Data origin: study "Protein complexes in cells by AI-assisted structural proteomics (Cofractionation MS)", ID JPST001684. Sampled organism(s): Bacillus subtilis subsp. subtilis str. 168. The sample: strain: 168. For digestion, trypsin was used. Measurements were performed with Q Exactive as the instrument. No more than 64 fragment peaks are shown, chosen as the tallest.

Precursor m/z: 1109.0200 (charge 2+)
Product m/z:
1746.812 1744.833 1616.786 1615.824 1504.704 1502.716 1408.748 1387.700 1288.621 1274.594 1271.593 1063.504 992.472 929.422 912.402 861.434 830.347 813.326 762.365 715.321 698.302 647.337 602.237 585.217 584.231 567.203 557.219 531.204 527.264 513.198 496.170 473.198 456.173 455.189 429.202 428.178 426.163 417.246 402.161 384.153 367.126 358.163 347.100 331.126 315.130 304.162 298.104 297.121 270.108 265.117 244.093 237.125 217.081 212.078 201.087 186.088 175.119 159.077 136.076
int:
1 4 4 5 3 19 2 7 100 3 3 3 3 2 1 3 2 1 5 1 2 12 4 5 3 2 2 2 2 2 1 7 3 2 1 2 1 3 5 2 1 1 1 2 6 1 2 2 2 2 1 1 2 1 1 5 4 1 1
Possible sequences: no peptide assigned
Neutral mass: 2216.025 Da